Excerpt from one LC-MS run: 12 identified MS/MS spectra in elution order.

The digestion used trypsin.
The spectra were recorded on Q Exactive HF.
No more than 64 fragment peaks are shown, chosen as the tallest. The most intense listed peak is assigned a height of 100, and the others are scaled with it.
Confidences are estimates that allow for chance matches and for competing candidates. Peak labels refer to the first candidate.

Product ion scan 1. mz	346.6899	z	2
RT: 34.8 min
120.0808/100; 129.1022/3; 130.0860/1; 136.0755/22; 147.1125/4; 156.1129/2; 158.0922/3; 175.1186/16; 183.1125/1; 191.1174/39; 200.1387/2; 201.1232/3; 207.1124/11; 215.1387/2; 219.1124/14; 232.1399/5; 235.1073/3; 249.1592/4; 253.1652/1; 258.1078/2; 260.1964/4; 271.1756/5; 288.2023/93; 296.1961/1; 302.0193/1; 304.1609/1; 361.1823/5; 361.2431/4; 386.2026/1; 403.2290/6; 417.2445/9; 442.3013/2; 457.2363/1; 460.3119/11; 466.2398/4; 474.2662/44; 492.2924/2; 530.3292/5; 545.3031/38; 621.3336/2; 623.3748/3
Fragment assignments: 120.0808 immonium F | 129.1022 y1-H2O | 130.0860 y1-NH3 | 147.1125 y1 | 191.1174 a2 | 219.1124 b2 | 386.2026 y4-NH3 | 403.2290 y4 | 457.2363 y5-NH3 | 474.2662 y5 | 545.3031 y6
Shortlist:
1) FAAGAQK	90%
Theoretical neutral mass: 691.3653 Da
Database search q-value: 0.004
Residues whose order the peaks leave open: G4-Q6

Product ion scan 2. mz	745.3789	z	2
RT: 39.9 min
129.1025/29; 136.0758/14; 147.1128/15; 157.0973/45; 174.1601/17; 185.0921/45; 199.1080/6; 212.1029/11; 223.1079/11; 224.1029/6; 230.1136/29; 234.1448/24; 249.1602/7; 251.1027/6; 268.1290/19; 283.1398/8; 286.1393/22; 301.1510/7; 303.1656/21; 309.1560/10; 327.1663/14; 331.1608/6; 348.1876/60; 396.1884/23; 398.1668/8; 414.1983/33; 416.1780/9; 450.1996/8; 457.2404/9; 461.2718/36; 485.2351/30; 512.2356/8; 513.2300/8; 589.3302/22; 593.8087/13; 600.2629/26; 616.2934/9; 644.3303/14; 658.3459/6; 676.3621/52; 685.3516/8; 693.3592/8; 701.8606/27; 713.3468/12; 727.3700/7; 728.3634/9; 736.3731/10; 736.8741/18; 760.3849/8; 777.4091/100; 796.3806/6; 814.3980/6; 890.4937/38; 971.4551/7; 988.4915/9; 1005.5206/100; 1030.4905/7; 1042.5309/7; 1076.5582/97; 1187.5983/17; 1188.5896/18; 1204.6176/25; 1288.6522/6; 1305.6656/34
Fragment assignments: 129.1025 y1-H2O | 147.1128 y1 | 157.0973 a2 | 185.0921 b2 | 199.1080 PT internal | 212.1029 TQ-H2O internal | 230.1136 TQ internal | 234.1448 y2 | 268.1290 b3-H2O | 283.1398 TQA-H2O internal | 286.1393 b3 | 301.1510 TQA internal | 309.1560 PTQ-H2O internal | 327.1663 PTQ internal | 331.1608 y3-NH3 | 348.1876 y3 | 396.1884 b4-H2O | 414.1983 b4 | 416.1780 TQAD internal | 457.2404 a5 | 461.2718 y4 | 485.2351 b5 | 513.2300 PTQAD internal | 589.3302 y5 | 593.8087 y11-H2O++ | 600.2629 b6 | 644.3303 y12-H2O++ | 658.3459 y6-H2O | 676.3621 y6 | 685.3516 a7 | 701.8606 y13++ | 713.3468 b7 | 736.3731 precursor-H2O++ | 760.3849 y7-NH3 | 777.4091 y7 | 796.3806 b8-H2O | 814.3980 b8 | 890.4937 y8 | 988.4915 y9-NH3 | 1005.5206 y9 | 1076.5582 y10 | 1187.5983 y11-NH3 | 1204.6176 y11 | 1305.6656 y12
Shortlist:
1) SPTQADITSQINSK	99%
Theoretical neutral mass: 1488.7420 Da
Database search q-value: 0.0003
Residues whose order the peaks leave open: none

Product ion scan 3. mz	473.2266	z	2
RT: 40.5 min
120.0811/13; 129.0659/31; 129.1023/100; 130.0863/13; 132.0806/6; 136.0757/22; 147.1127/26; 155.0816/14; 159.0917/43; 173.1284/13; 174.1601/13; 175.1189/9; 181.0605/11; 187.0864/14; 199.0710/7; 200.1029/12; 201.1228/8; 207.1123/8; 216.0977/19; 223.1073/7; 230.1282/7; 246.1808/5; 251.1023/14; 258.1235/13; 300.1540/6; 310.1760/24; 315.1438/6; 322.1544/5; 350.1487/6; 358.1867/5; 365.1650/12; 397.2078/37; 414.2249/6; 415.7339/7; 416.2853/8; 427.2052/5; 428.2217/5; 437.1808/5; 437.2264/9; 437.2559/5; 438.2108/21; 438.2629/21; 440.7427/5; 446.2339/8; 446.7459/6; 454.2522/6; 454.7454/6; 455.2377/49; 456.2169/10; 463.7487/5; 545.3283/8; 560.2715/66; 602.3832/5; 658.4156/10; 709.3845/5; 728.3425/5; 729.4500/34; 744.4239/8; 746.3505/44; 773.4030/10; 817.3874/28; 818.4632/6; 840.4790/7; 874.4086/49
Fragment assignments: 129.0659 b2 | 129.1023 y1-H2O | 130.0863 y1-NH3 | 136.0757 immonium Y | 147.1127 y1 | 159.0917 immonium W | 200.1029 b3 | 223.1073 YS-CO internal | 230.1282 AW-CO internal | 251.1023 YS internal | 258.1235 AW internal | 310.1760 y2 | 315.1438 GAW internal | 322.1544 WY-CO internal | 350.1487 WY internal | 365.1650 y5-NH3++ | 397.2078 y3 | 437.1808 WYS internal | 560.2715 y4 | 728.3425 y5-H2O | 746.3505 y5 | 817.3874 y6 | 874.4086 y7
Shortlist:
1) AGAWYSYK	99%
Theoretical neutral mass: 944.4392 Da
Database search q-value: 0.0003
Residues whose order the peaks leave open: none

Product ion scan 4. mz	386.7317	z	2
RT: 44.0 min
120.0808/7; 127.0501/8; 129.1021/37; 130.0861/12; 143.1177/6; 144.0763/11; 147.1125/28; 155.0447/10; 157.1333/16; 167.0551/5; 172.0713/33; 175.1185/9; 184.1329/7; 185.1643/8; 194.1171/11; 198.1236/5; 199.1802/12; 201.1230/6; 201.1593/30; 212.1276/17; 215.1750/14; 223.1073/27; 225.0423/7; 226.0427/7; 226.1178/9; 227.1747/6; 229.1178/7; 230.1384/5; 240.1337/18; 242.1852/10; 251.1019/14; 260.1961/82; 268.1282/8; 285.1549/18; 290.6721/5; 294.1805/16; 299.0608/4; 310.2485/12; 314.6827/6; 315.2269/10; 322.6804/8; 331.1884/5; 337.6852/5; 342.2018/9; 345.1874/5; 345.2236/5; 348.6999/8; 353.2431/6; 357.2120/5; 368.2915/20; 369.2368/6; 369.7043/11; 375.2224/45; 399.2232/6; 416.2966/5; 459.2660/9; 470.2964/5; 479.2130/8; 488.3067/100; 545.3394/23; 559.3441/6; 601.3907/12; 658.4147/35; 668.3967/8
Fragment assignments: 129.1021 y1-H2O | 130.0861 y1-NH3 | 144.0763 a2 | 147.1125 y1 | 155.0447 b2-NH3 | 172.0713 b2 | 199.1802 II-CO internal | 201.1230 ID-CO internal | 227.1747 II internal | 229.1178 ID internal | 242.1852 y2-H2O | 260.1961 y2 | 268.1282 b3-NH3 | 285.1549 b3 | 342.2018 IID internal | 357.2120 y3-H2O | 375.2224 y3 | 399.2232 GIID internal | 470.2964 y4-H2O | 488.3067 y4 | 601.3907 y5 | 658.4147 y6
Shortlist:
1) NGIIDLK	99%
Theoretical neutral mass: 771.4491 Da
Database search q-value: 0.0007
Residues whose order the peaks leave open: none

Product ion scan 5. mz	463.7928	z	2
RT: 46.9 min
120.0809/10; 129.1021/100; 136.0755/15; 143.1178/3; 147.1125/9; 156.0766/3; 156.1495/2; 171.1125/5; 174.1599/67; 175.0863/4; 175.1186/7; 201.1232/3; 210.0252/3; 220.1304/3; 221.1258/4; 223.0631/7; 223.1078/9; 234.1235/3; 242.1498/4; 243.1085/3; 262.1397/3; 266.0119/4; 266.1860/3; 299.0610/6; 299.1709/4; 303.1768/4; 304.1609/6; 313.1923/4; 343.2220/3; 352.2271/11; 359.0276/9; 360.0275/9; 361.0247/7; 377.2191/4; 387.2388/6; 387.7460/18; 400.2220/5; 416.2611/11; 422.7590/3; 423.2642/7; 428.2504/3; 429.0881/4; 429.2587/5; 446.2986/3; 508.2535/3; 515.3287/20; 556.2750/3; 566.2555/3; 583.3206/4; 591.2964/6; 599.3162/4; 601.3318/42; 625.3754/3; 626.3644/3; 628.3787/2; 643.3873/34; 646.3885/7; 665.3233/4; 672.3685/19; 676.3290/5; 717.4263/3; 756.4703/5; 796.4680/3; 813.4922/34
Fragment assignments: 143.1178 a2 | 171.1125 b2 | 175.1186 y1 | 266.1860 b3-H2O | 299.1709 GIQ internal | 303.1768 y2 | 416.2611 y3 | 515.3287 y4 | 626.3644 y5-NH3 | 643.3873 y5 | 756.4703 y6 | 796.4680 y7-NH3 | 813.4922 y7
Shortlist:
1) IGIQVLQR	99%
Theoretical neutral mass: 925.5709 Da
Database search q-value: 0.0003
Residues whose order the peaks leave open: none

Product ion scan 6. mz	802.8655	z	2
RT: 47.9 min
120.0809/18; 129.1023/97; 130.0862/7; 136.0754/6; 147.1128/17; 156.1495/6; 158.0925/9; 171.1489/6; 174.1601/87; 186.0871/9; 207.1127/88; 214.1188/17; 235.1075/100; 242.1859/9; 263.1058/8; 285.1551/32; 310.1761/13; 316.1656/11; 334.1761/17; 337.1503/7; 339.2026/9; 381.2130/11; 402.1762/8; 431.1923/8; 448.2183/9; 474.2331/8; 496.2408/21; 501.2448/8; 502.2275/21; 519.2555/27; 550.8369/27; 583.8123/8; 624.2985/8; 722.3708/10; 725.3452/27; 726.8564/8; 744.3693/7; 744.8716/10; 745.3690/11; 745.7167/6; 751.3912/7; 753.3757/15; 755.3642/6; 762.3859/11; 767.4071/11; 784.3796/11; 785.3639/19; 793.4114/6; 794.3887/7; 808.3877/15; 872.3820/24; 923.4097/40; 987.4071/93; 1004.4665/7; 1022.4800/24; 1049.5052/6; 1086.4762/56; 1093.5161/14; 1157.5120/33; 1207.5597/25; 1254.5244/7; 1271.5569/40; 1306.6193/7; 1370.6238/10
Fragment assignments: 120.0809 immonium F | 129.1023 y1-H2O | 130.0862 y1-NH3 | 136.0754 immonium Y | 147.1128 y1 | 158.0925 NA-CO internal | 186.0871 NA internal | 207.1127 a2 | 214.1188 VN internal | 235.1075 b2 | 285.1551 VNA internal | 310.1761 y2 | 316.1656 b3-H2O | 334.1761 b3 | 381.2130 y3 | 431.1923 b4-NH3 | 448.2183 b4 | 496.2408 y4 | 501.2448 b5-H2O | 502.2275 b5-NH3 | 519.2555 b5 | 624.2985 y5 | 725.3452 y6 | 808.3877 y7-CH4SO | 872.3820 y7 | 923.4097 y8-CH4SO | 987.4071 y8 | 1022.4800 y9-CH4SO | 1086.4762 y9 | 1093.5161 y10-CH4SO | 1157.5120 y10 | 1207.5597 y11-CH4SO | 1254.5244 y11-NH3 | 1271.5569 y11 | 1306.6193 y12-CH4SO | 1370.6238 y12
Shortlist:
1) SFVNAVDM[Oxidation]TQDAYK	99%
Theoretical neutral mass: 1603.7188 Da
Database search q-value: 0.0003
Residues whose order the peaks leave open: S1-F2

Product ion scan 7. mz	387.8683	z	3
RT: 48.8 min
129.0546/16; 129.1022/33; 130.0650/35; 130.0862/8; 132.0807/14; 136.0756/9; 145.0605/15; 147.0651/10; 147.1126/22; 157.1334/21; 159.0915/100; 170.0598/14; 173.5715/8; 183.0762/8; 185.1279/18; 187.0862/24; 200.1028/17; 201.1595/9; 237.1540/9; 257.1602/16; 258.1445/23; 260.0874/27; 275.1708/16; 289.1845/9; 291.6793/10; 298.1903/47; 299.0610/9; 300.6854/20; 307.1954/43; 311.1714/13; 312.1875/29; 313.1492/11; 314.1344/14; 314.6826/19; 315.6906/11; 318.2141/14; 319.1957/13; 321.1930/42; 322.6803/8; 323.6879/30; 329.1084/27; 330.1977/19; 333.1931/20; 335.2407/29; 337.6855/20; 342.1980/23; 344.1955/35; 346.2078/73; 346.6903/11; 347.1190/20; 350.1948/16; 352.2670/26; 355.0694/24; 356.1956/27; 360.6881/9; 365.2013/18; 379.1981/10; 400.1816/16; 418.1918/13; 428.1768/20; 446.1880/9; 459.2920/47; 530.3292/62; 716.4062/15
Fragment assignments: 129.1022 y1-H2O | 130.0862 y1-NH3 | 145.0605 b2 | 147.1126 y1 | 159.0915 immonium W | 257.1602 y2-H2O | 258.1445 y2-NH3 | 260.0874 b3 | 275.1708 y2 | 329.1084 b4-H2O | 346.2078 y3 | 347.1190 b4 | 350.1948 y6-NH3++ | 418.1918 a5 | 428.1768 b5-H2O | 446.1880 b5 | 459.2920 y4 | 530.3292 y5 | 716.4062 y6
Shortlist:
1) SGDSVWAIAQK	99%
Theoretical neutral mass: 1160.5826 Da
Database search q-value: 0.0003
Residues whose order the peaks leave open: S1-G2

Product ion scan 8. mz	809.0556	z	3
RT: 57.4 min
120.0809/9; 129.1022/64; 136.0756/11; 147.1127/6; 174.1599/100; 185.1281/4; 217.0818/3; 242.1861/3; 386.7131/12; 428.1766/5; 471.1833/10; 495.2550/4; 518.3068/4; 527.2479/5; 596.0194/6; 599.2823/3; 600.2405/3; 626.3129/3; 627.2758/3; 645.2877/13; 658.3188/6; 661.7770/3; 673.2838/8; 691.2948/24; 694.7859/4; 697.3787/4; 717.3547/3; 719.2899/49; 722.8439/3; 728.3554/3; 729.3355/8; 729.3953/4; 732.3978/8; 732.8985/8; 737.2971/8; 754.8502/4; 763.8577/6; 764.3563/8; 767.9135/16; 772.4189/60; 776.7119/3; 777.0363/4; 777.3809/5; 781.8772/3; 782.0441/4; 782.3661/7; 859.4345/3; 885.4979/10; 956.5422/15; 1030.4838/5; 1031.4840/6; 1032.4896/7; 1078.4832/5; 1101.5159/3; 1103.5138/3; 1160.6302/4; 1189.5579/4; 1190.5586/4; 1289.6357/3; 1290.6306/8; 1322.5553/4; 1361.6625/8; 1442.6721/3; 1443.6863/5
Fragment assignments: 120.0809 immonium F | 129.1022 y1-H2O | 147.1127 y1 | 185.1281 b2 | 386.7131 y7++ | 428.1766 PSNE internal | 527.2479 PSNEV internal | 626.3129 PSNEVV internal | 627.2758 b7-H2O | 645.2877 b7 | 772.4189 y7 | 885.4979 y8 | 956.5422 y9 | 1160.6302 y11 | 1290.6306 y12-NH3 | 1322.5553 b14
Shortlist:
1) LASDNSGTSVEGM[Oxidation]GFAIPSNEVVK	90%
Theoretical neutral mass: 2424.1479 Da
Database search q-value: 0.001
Residues whose order the peaks leave open: L1-A2, S3-G7, T8-M13, P18-V23

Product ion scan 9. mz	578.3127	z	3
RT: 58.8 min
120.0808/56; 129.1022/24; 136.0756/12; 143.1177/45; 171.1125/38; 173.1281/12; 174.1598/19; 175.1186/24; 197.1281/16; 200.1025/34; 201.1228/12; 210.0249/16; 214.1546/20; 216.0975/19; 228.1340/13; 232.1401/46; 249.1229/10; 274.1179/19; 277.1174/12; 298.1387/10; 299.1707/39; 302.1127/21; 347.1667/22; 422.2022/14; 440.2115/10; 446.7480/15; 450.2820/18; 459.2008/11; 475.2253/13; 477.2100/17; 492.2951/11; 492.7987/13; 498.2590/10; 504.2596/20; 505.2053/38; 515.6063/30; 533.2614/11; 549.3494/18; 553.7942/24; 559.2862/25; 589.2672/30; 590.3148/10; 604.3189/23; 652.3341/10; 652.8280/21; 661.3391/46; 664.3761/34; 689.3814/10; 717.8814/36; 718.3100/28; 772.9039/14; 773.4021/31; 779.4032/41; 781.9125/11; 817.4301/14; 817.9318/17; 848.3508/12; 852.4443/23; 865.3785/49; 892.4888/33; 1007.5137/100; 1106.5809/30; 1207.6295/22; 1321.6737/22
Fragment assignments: 120.0808 immonium F | 143.1177 a2 | 171.1125 b2 | 173.1281 TV-CO internal | 175.1186 y1 | 200.1025 AQ internal | 201.1228 TV internal | 216.0975 NT internal | 228.1340 IN internal | 299.1707 b3 | 446.7480 y7++ | 450.2820 y3 | 504.2596 y8++ | 549.3494 y4 | 553.7942 y9++ | 604.3189 y10++ | 652.3341 y11-H2O++ | 652.8280 y11-NH3++ | 661.3391 y11++ | 664.3761 y5 | 717.8814 y12++ | 772.9039 y13-H2O++ | 773.4021 y13-NH3++ | 779.4032 y6 | 781.9125 y13++ | 817.4301 y14++ | 817.9318 y14++ 13C | 892.4888 y7 | 1007.5137 y8 | 1106.5809 y9 | 1207.6295 y10 | 1321.6737 y11
Shortlist:
1) VAQINTVDLDDVFKR	99%
Theoretical neutral mass: 1731.9155 Da
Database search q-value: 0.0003
Residues whose order the peaks leave open: F13-K14

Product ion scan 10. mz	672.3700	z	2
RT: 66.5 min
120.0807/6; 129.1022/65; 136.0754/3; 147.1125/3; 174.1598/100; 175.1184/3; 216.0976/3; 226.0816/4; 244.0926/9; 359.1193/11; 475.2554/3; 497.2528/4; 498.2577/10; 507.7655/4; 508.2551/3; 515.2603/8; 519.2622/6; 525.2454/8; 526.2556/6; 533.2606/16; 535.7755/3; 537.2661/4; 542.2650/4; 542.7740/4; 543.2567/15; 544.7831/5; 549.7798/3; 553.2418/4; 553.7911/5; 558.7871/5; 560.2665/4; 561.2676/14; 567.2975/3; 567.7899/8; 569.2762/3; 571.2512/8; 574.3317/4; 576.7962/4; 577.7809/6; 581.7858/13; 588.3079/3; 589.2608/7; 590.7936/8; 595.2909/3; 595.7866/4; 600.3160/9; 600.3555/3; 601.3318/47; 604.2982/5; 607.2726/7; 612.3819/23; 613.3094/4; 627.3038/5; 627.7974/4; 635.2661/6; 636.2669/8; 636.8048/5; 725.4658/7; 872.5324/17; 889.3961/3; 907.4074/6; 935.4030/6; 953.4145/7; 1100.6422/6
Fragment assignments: 120.0807 immonium F | 175.1184 y1 | 216.0976 a2 | 226.0816 b2-H2O | 244.0926 b2 | 359.1193 b3 | 612.3819 y5 | 725.4658 y6 | 872.5324 y7 | 1100.6422 y9
Shortlist:
1) NEDIFIPLQVR	90%
Theoretical neutral mass: 1342.7245 Da
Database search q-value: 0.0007
Residues whose order the peaks leave open: N1-E2, P7-V10

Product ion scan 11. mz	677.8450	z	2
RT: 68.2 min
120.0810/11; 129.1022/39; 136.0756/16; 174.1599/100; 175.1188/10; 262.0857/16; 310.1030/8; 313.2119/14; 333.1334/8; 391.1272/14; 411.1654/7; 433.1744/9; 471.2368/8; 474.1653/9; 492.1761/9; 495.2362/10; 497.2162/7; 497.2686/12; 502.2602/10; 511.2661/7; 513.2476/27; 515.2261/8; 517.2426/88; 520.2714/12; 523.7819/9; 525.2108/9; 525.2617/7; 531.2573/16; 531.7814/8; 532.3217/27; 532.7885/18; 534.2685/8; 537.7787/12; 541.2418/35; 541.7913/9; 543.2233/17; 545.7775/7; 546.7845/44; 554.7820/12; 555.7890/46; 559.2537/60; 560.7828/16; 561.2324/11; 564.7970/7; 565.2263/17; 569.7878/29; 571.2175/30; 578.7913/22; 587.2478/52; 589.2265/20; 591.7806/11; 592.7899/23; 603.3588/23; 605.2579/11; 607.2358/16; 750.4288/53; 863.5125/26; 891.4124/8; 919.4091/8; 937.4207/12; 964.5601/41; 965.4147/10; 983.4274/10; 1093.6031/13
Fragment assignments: 120.0810 immonium F | 175.1188 y1 | 262.0857 b2 | 391.1272 b3 | 474.1653 b4-H2O | 492.1761 b4 | 532.3217 y4 | 587.2478 b5-H2O | 603.3588 y5 | 605.2579 b5 | 750.4288 y6 | 863.5125 y7 | 964.5601 y8 | 1093.6031 y9
Shortlist:
1) M[Oxidation]NETLFAPLFR	99%
Theoretical neutral mass: 1353.6751 Da
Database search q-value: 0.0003
Residues whose order the peaks leave open: M1-N2, P8-F10

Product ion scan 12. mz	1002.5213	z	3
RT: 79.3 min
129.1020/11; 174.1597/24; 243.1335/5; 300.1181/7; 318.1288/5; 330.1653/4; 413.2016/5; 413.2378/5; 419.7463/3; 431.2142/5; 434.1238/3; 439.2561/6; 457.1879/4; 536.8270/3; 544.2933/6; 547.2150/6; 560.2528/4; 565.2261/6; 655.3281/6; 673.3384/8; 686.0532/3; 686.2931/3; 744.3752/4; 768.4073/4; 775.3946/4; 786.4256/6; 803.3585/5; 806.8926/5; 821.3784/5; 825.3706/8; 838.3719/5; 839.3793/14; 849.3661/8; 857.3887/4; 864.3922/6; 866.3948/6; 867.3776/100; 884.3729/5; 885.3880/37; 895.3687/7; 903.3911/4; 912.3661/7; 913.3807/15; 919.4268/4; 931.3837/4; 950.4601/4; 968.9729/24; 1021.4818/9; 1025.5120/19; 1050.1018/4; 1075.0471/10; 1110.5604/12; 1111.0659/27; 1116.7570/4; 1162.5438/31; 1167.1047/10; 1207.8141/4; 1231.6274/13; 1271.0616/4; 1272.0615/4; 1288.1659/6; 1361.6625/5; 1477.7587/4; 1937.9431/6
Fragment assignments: 300.1181 b3-H2O | 318.1288 b3 | 330.1653 DTL internal | 413.2016 b4-H2O | 413.2378 EIAV internal | 431.2142 b4 | 439.2561 LPLD internal | 544.2933 b5 | 655.3281 b6-H2O | 673.3384 b6 | 768.4073 b7-H2O | 786.4256 b7 | 950.4601 y8 | 968.9729 y17++ | 1025.5120 y18++ | 1075.0471 y19++ | 1110.5604 y20++ | 1111.0659 y20++ 13C | 1162.5438 y10 | 1167.1047 y21++ | 1231.6274 y22++ | 1288.1659 y23++ | 1361.6625 y12
Shortlist:
1) TDTLLEIAVLPLDSYAKPDIEANYQGR	90%
Theoretical neutral mass: 3004.5393 Da
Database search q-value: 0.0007
Residues whose order the peaks leave open: T1-T3, P11-Y15, A16-K17, P18-D19, I20-R27